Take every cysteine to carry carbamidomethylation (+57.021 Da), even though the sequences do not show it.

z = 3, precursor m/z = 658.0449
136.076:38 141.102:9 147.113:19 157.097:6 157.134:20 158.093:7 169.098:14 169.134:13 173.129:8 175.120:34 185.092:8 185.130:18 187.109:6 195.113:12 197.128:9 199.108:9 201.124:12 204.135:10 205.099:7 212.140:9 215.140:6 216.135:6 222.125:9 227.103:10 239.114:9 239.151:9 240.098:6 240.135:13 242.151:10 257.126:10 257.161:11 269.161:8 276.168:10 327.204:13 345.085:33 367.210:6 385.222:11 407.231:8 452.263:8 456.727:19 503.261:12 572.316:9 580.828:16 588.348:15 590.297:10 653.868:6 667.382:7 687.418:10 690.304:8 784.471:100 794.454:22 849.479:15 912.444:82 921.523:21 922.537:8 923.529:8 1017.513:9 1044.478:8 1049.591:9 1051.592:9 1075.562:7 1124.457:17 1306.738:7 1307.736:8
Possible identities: {"KQQPALSGLQHPVATLQR": "secure"}
Formula: C86H146N28O25; Calculated monoisotopic mass: 1971.1014 Da; Share of listed intensity explained: 36%; Bond coverage: 9 of 17; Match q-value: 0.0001; From protein: Small heat shock protein C2 (hspC, Q1Q416); Protein positions: 13-30; Neutral mass: 1971.113 Da; Residues whose order the peaks leave open: K1-Q2, P4-L6, S7-L9, A14-Q17
Assignments:
784.471	y7
175.120	y1
794.454	y15(2+)
921.523	y8
588.348	y5
849.479	y16-18(2+)
240.135	b2-17
385.222	b3
257.161	b2
687.418	y6
239.151	b2-18
1049.591	y9
1051.592	b10
452.263	y8-18(2+)
923.529	b9
1307.736	y12+i
1306.738	y12
158.093	y1-17
367.210	b3-18
653.868	y12(2+)

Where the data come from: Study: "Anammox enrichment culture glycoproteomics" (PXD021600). The study covers Candidatus Kuenenia stuttgartensis and Candidatus Brocadia sapporoensis. Conditions of this sample: material: enrichment culture biomass. The enzyme used for digestion was trypsin. Acquired on Q Exactive with HCD.